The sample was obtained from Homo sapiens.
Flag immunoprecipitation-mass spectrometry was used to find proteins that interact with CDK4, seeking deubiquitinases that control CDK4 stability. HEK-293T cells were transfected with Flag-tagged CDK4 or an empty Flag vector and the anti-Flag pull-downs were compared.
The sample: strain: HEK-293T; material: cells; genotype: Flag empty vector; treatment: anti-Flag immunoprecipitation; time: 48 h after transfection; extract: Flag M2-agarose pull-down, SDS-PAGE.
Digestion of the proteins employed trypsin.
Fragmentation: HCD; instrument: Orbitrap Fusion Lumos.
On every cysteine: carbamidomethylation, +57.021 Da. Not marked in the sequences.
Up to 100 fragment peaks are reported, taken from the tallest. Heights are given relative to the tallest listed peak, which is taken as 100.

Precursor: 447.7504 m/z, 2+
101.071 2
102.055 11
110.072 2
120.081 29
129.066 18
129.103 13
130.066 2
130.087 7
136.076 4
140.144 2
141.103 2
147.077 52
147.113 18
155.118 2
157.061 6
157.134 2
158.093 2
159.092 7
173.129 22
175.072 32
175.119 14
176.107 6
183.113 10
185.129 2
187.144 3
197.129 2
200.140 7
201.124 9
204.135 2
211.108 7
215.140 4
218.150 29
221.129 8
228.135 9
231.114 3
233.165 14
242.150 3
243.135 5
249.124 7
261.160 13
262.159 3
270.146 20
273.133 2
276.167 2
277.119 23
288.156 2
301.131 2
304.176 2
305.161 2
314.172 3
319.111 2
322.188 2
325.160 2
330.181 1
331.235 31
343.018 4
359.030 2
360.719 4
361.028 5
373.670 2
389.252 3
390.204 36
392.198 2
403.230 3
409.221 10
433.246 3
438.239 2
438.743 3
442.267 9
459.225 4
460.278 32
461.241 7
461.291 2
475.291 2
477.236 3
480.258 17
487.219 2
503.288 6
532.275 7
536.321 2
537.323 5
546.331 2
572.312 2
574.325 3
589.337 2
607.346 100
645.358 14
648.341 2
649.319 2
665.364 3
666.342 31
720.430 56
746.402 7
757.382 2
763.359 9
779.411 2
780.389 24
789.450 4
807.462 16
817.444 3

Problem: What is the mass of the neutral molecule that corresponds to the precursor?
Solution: Computed: 893.486 Da. Method: (m/z − 1.00728) × 2.

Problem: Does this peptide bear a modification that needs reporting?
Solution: None to report.

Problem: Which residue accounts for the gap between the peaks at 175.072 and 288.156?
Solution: The residue matching the gap of 113.084 is leucine or isoleucine (L/I), residue mass 113.084.

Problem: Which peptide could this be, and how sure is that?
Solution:
- SSLFELAK [near certain, 99%]

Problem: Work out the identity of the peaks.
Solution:
  607.346 y5
  720.430 y6
  147.077 a2
  390.204 int. LFE
  460.278 y4
  175.072 b2
  331.235 y3
  218.150 y2
  120.081 immonium F
  277.119 int. FE
  270.146 b3-H2O
  147.113 y1
  807.462 y7
  233.165 int. LF-CO
  261.160 int. LF
  129.103 y1-H2O
  102.055 immonium E
  201.124 y2-NH3
  442.267 y4-H2O
  130.087 y1-NH3
  200.140 y2-H2O
  249.124 int. FE-CO
  461.241 int. FELA
  503.288 int. LFEL
  157.061 b2-H2O
  243.135 int. EL
  789.450 y7-H2O
  215.140 int. EL-CO
  360.719 y6²⁺
  477.236 int. SLFE
  438.743 p-H2O²⁺
  314.172 int. ELA
  185.129 int. LA
  157.134 int. LA-CO
  288.156 b3
  589.337 y5-H2O
  304.176 y5²⁺

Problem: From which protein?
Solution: Sodium-coupled neutral amino acid symporter 1 (SLC38A1, Q9H2H9), residues 377 to 384.

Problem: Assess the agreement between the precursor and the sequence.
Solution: The error is +0.5 ppm, given a calculated m/z of 447.7502.

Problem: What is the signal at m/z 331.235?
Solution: m/z 331.235 corresponds to y3, i.e. the last 3 residues (LAK), charge 1+.

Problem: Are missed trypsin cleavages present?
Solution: No site was missed.